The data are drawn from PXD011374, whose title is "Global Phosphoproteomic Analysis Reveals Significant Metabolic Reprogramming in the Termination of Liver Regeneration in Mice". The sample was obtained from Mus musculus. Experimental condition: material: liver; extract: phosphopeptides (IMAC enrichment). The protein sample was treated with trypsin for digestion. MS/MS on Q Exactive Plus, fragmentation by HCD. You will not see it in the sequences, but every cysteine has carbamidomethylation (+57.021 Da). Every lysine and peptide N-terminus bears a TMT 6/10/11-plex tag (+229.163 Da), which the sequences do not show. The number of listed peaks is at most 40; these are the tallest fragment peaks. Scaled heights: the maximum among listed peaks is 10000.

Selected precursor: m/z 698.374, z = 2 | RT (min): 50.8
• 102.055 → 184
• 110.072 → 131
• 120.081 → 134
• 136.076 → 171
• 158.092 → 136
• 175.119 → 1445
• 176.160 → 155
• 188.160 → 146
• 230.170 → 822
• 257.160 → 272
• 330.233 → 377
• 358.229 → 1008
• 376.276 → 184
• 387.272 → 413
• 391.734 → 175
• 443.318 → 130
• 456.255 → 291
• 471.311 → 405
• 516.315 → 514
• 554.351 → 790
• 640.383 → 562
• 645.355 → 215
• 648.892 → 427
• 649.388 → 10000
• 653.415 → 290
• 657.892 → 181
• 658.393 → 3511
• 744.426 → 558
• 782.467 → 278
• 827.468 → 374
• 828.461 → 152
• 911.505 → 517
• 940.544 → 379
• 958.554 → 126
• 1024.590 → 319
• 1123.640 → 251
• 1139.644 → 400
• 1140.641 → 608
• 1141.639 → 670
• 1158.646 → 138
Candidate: QIT(ph)VEELVR - 0.99
PTMs: phosphorylation on T3
Formula: C55[13C]4H104N14[15N]O21P
Calculated mass: 1394.7373 Da
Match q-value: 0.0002
From protein: Plectin (Plec, Q9QXS1)
Protein positions: 4035-4043
Species: Mus musculus
Measured neutral mass: 1394.733 Da
Peak annotations: immonium E = 102.055, y1-NH3 = 158.092, y1 = 175.119, intact tag = 230.170, y2-NH3 = 257.160, a1 = 330.233, b1 = 358.229, y3 = 387.272, a2 = 443.318, b2 = 471.311, y4 = 516.315, b3-H3PO4 = 554.351, y5 = 645.355, p-H3PO4^2+ = 649.388, b4-H3PO4 = 653.415, y6 = 744.426, b5-H3PO4 = 782.467, y7-H3PO4 = 827.468, b6-H3PO4 = 911.505, y8-H3PO4 = 940.544, b7-H3PO4 = 1024.590